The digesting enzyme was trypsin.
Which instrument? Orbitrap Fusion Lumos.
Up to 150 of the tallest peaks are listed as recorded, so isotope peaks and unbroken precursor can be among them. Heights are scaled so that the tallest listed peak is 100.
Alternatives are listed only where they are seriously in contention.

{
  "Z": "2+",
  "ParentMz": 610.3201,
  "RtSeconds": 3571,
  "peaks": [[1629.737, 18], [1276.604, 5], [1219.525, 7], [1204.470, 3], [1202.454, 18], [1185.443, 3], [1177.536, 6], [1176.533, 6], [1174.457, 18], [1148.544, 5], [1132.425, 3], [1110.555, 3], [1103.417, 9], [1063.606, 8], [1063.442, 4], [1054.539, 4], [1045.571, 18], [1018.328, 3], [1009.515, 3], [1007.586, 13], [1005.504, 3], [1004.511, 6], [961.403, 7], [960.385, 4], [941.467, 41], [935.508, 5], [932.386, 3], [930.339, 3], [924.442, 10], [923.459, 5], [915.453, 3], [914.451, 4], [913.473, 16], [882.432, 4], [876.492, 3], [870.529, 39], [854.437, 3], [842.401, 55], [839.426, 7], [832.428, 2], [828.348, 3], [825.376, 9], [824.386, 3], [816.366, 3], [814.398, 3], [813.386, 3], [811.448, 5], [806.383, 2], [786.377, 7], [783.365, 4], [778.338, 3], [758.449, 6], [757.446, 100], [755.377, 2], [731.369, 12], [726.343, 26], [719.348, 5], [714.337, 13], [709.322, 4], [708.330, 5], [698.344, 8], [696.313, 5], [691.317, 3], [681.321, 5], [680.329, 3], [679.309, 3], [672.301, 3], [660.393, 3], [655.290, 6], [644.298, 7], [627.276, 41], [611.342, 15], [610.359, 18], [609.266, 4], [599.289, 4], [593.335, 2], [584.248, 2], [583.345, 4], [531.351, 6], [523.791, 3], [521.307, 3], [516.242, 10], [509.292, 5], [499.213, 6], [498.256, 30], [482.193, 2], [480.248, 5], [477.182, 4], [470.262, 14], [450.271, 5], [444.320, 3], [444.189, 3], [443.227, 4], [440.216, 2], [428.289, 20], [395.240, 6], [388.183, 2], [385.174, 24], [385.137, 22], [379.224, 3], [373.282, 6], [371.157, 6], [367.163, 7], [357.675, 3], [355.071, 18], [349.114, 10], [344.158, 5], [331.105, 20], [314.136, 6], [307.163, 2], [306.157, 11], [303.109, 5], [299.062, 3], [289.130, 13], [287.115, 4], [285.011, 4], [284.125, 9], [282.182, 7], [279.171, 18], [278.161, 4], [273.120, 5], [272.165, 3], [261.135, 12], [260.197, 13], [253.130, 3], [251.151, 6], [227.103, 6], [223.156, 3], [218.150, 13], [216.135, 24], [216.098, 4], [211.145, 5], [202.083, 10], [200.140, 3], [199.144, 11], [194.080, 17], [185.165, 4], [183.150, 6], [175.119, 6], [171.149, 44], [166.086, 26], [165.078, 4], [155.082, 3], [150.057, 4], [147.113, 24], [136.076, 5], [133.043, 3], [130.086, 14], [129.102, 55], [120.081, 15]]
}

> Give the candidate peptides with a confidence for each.
SKPGESQQVLF
Posterior probability: 0.98

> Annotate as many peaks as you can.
{"842.401": "b8", "941.467": "b9", "166.086": "y1", "216.135": "b2", "279.171": "y2", "913.473": "a9", "120.081": "imm(F)", "714.337": "b7", "924.442": "b9-NH3", "825.376": "b8-NH3", "1004.511": "y9", "923.459": "b9-H2O", "1054.539": "b10", "357.675": "b7++", "824.386": "b8-H2O", "832.428": "y7-H2O"}

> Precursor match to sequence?
Error in ppm: +1.0 (calculated m/z 610.3195).

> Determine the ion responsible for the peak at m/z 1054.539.
m/z 1054.539 is b10: the first 10 residues (SKPGESQQVL), charge 1+.